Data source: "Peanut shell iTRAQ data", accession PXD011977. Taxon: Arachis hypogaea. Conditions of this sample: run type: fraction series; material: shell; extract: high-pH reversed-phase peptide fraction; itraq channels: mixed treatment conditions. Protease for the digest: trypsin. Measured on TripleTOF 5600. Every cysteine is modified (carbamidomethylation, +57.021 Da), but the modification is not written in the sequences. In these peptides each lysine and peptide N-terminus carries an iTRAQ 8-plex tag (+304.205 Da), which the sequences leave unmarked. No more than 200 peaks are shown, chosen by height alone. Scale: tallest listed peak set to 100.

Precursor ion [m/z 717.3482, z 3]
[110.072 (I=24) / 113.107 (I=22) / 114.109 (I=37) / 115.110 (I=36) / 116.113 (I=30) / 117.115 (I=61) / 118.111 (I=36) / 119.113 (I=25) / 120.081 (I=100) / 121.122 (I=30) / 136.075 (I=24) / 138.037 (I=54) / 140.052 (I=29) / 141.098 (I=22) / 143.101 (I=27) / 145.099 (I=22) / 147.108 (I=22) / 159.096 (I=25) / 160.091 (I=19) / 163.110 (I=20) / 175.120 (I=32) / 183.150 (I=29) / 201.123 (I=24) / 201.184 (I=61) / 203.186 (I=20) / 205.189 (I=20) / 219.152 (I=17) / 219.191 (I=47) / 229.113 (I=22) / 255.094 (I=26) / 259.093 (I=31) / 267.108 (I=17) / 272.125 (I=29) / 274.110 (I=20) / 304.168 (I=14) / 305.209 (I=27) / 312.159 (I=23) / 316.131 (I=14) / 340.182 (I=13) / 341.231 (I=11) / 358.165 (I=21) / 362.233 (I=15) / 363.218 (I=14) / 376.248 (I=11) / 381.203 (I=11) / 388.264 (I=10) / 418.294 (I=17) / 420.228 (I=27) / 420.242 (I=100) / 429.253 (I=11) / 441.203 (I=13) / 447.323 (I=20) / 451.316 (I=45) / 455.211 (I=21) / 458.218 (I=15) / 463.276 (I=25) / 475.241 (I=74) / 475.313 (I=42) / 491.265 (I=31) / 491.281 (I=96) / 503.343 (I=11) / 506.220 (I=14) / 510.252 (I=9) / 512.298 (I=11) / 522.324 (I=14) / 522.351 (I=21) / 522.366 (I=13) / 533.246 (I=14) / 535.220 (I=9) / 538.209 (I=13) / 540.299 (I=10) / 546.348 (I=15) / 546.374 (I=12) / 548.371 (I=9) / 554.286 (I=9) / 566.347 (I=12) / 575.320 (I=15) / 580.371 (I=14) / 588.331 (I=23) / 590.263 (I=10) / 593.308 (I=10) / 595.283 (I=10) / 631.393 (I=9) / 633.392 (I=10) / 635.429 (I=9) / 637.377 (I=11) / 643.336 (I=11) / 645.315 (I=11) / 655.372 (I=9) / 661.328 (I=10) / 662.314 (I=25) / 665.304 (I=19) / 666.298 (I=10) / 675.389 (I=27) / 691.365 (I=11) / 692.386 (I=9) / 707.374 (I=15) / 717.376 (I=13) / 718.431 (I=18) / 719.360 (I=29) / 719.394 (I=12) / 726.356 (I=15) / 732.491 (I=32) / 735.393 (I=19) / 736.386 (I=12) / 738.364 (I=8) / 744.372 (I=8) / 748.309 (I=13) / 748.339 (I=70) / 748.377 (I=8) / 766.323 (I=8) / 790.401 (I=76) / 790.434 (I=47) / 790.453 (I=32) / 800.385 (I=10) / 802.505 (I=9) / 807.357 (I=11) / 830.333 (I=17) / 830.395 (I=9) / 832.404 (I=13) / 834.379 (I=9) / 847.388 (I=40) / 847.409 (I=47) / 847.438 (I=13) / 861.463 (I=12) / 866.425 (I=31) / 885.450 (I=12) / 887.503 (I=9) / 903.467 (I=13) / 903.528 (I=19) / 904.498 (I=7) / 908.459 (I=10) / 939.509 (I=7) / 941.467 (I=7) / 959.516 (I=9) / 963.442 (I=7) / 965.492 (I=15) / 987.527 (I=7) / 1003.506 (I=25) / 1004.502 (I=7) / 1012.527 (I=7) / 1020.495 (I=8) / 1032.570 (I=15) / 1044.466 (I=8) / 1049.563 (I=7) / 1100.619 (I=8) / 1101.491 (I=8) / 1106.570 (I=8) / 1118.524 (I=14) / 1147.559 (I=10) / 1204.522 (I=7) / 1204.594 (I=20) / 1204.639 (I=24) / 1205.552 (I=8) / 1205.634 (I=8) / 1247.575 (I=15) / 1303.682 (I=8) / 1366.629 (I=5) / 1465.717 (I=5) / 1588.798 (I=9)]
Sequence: GLAEDIEN[+0.9840]GVVSADWNR, very high
Modified residues: deamidation on N8 | Theoretical neutral mass: 2149.0594 Da | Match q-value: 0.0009 | Taxon: Arachis hypogaea | Measured neutral mass: 2149.023 Da
Fragment matches: 175.120 y1, 475.241 y3, 590.263 y4, 748.339 y6, 847.409 y7, 1003.506 y9, 1118.524 y10, 1247.575 y11, 362.233 b1, 475.313 b2, 546.348 b3, 675.389 b4, 790.434 b5, 903.528 b6, 1032.570 b7, 1147.559 b8, 1204.594 b9, 1303.682 b10, 458.218 y3-NH3, 830.395 y7-NH3, 1101.491 y10-NH3, 447.323 a2, 272.125 N[+0.9840]GV internal, 113.107 reporter ion, 114.109 reporter ion, 115.110 reporter ion, 116.113 reporter ion, 117.115 reporter ion, 118.111 reporter ion, 119.113 reporter ion, 121.122 reporter ion, 1004.502 y9+i